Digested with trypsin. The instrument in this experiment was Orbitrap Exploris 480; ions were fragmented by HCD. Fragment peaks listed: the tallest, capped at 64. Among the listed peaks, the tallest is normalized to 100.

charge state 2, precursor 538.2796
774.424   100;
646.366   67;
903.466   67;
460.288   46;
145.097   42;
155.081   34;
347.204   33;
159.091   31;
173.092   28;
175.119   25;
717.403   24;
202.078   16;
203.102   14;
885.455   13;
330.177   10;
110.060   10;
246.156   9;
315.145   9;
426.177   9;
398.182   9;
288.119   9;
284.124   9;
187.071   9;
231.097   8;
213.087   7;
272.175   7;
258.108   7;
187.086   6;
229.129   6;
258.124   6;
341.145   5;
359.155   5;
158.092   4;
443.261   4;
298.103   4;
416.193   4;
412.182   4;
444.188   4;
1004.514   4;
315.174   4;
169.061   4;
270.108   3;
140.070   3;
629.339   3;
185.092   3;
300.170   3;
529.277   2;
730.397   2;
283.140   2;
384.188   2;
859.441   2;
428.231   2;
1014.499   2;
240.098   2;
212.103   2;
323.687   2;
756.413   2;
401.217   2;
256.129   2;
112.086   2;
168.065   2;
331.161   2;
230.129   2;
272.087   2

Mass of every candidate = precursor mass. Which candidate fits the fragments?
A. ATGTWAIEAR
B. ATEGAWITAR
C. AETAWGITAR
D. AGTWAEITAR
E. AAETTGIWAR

Select B (ATEGAWITAR).

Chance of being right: 0.99
Peak identities:
112.086  imm. R-NH3
145.097  a2
155.081  b2-H2O
158.092  y1-NH3
159.091  imm. W
169.061  EG-H2O internal
173.092  b2
175.119  y1
187.071  EG internal
203.102  TE-CO internal
213.087  TE-H2O internal
229.129  y2-NH3
230.129  AW-CO internal
231.097  TE internal
240.098  EGA-H2O internal
246.156  y2
258.108  EGA internal
258.124  AW internal
270.108  TEG-H2O internal
272.175  WI-CO internal
284.124  b3-H2O
288.119  TEG internal
300.170  WI internal
315.145  GAW internal
315.174  y5-NH3++
323.687  y5++
330.177  y3-NH3
331.161  a4
341.145  b4-H2O
347.204  y3
359.155  b4
401.217  WIT internal
412.182  b5-H2O
428.231  GAWI internal
443.261  y4-NH3
444.188  EGAW internal
460.288  y4
529.277  precursor-H2O++
629.339  y5-NH3
646.366  y5
717.403  y6
756.413  y7-H2O
774.424  y7
885.455  y8-H2O
903.466  y8
1004.514  y9